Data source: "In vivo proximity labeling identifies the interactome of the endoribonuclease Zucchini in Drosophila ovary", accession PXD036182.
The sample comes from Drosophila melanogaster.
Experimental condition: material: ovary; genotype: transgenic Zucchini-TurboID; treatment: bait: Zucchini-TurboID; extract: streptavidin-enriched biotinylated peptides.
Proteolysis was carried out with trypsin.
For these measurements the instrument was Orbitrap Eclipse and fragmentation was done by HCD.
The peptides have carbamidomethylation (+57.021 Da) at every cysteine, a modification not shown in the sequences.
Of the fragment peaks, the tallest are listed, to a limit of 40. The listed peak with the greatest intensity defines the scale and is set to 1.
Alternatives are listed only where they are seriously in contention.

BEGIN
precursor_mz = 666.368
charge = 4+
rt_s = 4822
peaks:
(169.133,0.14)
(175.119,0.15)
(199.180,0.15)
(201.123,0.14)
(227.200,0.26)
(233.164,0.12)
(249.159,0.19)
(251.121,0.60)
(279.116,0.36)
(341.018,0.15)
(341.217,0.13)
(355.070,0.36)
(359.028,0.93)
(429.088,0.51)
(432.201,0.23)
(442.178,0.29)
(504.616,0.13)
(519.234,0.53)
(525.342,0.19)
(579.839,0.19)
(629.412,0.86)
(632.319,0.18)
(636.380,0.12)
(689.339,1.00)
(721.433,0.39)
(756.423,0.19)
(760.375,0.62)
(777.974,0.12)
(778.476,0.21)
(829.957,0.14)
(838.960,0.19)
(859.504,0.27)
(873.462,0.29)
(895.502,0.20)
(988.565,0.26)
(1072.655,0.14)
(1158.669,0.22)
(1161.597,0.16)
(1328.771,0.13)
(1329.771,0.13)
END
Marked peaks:
175.119 y1 +R
432.201 y3 +CP
519.234 y4 +S
632.319 y5 +I
689.339 y6 +G
760.375 y7 +A
873.462 y8 +L
629.412 b5
838.960 b14^2
895.502 b15^2 +L
756.423 b13-H2O^2
829.957 b14-H2O^2
Best candidate: LRIFVPKDSCLVTFLLAGISCPR
Estimated confidence: probable
Could also be: none
Modified residues: only the fixed ones
Calculated mass: 2661.4499 Da
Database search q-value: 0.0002
Species: Drosophila melanogaster
Measured neutral mass: 2661.443 Da
Likely co-fragmented peptide: MFYLIGLGLGDLKDITVK, charge 3, m/z 666.05; its peaks: b2 279.116, b3 442.178, y9 988.565, y11 1158.669, y13 1328.771